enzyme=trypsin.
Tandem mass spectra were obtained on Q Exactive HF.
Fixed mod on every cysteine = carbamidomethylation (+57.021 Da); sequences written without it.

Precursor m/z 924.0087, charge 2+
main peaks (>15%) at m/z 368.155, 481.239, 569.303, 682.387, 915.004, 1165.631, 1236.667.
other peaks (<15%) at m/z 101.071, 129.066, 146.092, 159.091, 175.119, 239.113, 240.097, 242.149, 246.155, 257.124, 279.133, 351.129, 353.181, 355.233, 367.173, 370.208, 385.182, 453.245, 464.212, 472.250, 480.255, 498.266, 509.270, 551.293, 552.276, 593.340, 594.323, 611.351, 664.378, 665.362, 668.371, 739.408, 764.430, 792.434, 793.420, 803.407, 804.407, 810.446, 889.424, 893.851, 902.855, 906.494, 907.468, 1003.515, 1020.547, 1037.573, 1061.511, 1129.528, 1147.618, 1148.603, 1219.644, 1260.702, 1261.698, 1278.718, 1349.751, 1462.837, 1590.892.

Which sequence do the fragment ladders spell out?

The 2+ precursor at m/z 924.0087 corresponds to a neutral mass of 1846.003 Da.

With water plus a proton (19.018) as the starting point, the y ladder from the C-terminus reads:
y1 175.119: +156.101 = R
y2 246.155: +71.036 = A
y4 472.250: +226.095 = possibly E + P
y5 569.303: +97.053 = P
y? 1236.667: +667.364 = a gap that this step does not resolve
y? 1349.751: +113.084 = L/I
y? 1462.837: +113.086 = L/I
y? 1590.892: +128.055 = Q
Final y -> MH+: 256.12 = tentatively Q + Q

b ladder, starting at 1.007 for a proton, read from the N-terminus:
b2 257.124: +256.117 = tentatively Q + Q
b3 385.182: +128.058 = Q
b4 498.266: +113.084 = L/I
b5 611.351: +113.085 = L/I
b6 682.387: +71.036 = A
b7 810.446: +128.059 = Q
b9 1037.573: +227.127 = possibly A + R, or L/I + N, or Q + V
b10 1165.631: +128.058 = Q
b11 1278.718: +113.087 = L/I

From these steps alone: [256.117]QLLAQ[227.127]QLP[226.095]AR. Mass does not tell L from I, so L stands for either.

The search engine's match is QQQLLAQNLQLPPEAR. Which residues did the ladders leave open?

- QQ: calculated 256.117, observed 256.117
- NL: calculated 227.127, observed 227.127
- PE: calculated 226.095, observed 226.095
Calculated mass 1846.006 Da; observed 1846.003 Da.

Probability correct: 99%
Fragment assignments:
175.119,y1
246.155,y2
472.250,y4
569.303,y5
1236.667,y11
1349.751,y12
1462.837,y13
1590.892,y14
257.124,b2
385.182,b3
498.266,b4
611.351,b5
682.387,b6
810.446,b7
1037.573,b9
1165.631,b10
1278.718,b11
551.293,y5-H2O
552.276,y5-NH3
1219.644,y11-NH3
239.113,b2-H2O
240.097,b2-NH3
367.173,b3-H2O
368.155,b3-NH3
480.255,b4-H2O
481.239,b4-NH3
593.340,b5-H2O
594.323,b5-NH3
664.378,b6-H2O
665.362,b6-NH3
792.434,b7-H2O
793.420,b7-NH3
907.468,b8-NH3
1020.547,b9-NH3
1147.618,b10-H2O
1148.603,b10-NH3
1260.702,b11-H2O
1261.698,b11-NH3
101.071,a1
915.004,parent-H2O^2+
242.149,int(QL)
355.233,int(QLL)
370.208,int(QQL)